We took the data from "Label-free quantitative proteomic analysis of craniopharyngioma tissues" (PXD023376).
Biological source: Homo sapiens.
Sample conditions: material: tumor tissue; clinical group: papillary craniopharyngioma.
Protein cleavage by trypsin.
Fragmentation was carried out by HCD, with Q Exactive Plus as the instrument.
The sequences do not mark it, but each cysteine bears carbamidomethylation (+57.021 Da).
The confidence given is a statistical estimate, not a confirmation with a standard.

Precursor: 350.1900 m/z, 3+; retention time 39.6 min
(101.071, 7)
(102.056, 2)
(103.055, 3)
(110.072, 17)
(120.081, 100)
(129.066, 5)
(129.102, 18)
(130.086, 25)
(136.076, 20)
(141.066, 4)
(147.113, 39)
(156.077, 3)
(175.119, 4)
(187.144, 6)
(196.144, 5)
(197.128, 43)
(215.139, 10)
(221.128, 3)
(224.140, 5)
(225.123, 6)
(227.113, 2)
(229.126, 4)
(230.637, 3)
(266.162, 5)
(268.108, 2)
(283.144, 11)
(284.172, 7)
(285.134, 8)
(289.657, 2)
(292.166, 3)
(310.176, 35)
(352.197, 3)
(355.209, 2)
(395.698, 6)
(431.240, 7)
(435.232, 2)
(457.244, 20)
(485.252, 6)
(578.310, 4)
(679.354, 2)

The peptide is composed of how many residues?
8 amino acid residues.

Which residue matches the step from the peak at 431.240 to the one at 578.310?
That is a gap of 147.070, so it matches phenylalanine (F) (residue mass 147.068).

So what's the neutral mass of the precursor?
1047.548 Da [(m/z − 1.00728) × 3].

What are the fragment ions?
147.113 = y_1+, 284.172 = y_2+, 431.240 = y_3+, 578.310 = y_4+, 289.657 = y_4++, 679.354 = y_5+, 129.102 = y_1-H2O+, 130.086 = y_1-NH3+, 266.162 = y_2-H2O+, 395.698 = y_6-NH3++, 224.140 = b_2-H2O+, 225.123 = b_2-NH3+, 352.197 = b_3-H2O+, 101.071 = a_1+, 285.134 = int FH, 110.072 = immonium H, 120.081 = immonium F

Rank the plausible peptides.
QLQTFFHK
Est. probability: 0.95

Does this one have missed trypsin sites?
None.

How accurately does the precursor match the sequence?
Since the calculated m/z is 350.1907, the error works out to -1.9 ppm.

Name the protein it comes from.
Acyl-coenzyme A thioesterase 1 (ACOT1, Q86TX2), residues 401 to 408; it is shared, with other genes numbering 2.

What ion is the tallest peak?
m/z 120.081 is due to immonium F, that is, the immonium ion of phenylalanine.